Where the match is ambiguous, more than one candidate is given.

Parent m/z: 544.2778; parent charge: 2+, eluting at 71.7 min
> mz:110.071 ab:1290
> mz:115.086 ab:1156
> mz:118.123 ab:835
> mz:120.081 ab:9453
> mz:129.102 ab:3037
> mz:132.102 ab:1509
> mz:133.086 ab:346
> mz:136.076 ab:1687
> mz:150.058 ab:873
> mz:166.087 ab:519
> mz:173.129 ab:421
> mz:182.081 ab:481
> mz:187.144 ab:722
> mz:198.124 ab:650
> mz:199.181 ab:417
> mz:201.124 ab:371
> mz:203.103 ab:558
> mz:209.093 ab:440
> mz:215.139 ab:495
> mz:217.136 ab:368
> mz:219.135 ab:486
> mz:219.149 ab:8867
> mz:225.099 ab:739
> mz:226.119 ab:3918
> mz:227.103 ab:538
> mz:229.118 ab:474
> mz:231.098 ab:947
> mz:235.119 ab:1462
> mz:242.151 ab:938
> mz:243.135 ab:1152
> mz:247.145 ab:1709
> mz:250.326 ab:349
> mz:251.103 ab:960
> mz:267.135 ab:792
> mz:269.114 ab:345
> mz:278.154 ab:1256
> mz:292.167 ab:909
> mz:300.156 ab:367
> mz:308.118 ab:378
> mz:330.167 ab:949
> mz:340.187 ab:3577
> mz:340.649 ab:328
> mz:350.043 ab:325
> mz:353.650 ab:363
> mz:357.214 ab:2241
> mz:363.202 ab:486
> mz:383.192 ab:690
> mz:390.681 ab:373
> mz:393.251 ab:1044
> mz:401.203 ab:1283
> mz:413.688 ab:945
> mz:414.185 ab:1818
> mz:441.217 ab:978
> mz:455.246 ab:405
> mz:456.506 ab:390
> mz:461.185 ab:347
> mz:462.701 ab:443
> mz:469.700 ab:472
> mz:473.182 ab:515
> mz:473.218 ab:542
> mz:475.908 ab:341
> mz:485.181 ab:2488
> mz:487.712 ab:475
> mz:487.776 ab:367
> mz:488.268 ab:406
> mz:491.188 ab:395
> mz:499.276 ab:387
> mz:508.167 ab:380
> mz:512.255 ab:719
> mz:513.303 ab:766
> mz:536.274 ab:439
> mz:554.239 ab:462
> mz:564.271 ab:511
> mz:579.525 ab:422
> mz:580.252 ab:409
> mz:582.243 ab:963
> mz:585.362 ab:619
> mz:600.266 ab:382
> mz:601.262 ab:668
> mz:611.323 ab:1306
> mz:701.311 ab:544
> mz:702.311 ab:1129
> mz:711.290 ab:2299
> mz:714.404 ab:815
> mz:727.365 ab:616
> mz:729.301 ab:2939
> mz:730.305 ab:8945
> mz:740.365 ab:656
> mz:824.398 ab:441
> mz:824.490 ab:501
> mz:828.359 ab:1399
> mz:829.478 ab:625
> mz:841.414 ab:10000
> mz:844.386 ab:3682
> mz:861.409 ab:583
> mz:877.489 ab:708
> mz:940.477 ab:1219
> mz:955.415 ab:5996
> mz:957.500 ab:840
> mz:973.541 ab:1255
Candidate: FVTEVAYKM
Chance of being right: 99%
Monoisotopic mass: 1086.5420 Da
Backbone bonds with an ion: 8 of 8
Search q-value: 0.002
From protein: Dihydroxyacetone phosphate acyltransferase (GNPAT, O15228)
Order taken from the database: none
Fragment annotation:
y1: 150.058
y2: 278.154
y3: 441.217
y4: 512.255
y5: 611.323
y6: 740.365
y7: 841.414
y8: 940.477
b2: 247.145
a2: 219.149
int. EVA: 300.156
int. VTE: 330.167
int. AYK: 363.202
int. TEVA: 401.203
Imm-F: 120.081
Imm-Y: 136.076

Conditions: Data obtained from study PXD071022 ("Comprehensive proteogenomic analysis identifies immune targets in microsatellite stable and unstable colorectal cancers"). Species sampled: Homo sapiens. Experimental condition: material: primary tumor tissue (rectum); clinical group: rectum adenocarcinoma; extract: HLA class I peptides (W6/32 immunoprecipitation). Digestion: none; peptides measured without protease treatment. Instrument used: Orbitrap Ascend.